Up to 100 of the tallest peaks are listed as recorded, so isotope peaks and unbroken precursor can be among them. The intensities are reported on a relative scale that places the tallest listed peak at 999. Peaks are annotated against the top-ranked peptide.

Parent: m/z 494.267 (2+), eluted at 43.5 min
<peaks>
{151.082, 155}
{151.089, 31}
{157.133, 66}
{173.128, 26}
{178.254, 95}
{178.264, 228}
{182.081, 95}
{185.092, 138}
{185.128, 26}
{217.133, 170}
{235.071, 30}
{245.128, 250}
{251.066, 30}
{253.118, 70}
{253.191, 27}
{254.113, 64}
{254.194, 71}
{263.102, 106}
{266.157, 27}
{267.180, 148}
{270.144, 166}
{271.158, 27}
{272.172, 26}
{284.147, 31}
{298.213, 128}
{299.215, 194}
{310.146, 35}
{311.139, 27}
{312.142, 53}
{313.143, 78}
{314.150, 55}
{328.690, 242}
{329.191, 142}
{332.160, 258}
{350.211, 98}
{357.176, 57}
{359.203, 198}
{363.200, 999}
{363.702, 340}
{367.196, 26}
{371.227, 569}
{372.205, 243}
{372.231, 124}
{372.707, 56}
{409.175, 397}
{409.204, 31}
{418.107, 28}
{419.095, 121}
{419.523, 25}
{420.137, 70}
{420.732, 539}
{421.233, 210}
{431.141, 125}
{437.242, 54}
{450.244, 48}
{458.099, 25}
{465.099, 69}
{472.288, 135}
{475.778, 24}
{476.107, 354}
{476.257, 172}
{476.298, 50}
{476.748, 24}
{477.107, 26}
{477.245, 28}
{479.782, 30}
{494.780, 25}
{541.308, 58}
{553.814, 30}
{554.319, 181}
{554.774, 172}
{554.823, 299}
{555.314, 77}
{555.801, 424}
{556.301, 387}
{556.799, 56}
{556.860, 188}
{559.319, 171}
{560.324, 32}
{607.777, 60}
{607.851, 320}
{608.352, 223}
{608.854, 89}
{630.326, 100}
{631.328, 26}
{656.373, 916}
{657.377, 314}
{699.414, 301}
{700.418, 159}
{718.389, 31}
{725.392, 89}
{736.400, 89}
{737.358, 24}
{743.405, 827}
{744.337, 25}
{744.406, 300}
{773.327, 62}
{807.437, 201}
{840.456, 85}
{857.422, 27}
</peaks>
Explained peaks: 185.092 is internal-PS | 217.133 is a2 | 245.128 is b2 | 271.158 is y5-H2O^2 | 272.172 is y2 | 328.690 is y6^2 | 329.191 is y6^2+i | 332.160 is b3 | 359.203 is y3 | 363.200 is y7-H2O^2 | 363.702 is y7-H2O^2+i | 372.205 is y7^2 | 372.707 is y7^2+i | 420.732 is y8^2 | 421.233 is y8^2+i | 472.288 is y4 | 541.308 is y5-H2O | 559.319 is y5 | 560.324 is y5+i | 656.373 is y6 | 657.377 is y6+i | 725.392 is y7-H2O | 743.405 is y7 | 744.406 is y7+i | 840.456 is y8
Shortlist: {"FPSPSISPR": "firm"}
Calculated mass: 986.5185 Da
Explained intensity: 45%
Species: Homo sapiens
Neutral mass: 986.519 Da

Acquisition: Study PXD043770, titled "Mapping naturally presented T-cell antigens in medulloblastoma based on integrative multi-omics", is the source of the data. The sample was taken from Homo sapiens. The sample: material: brain tumor tissue; clinical group: medulloblastoma; extract: HLA class I immunoprecipitation (W6/32). The peptides went into the measurement without being digested by a protease. Instrument = Orbitrap Fusion Lumos; fragmentation = CID.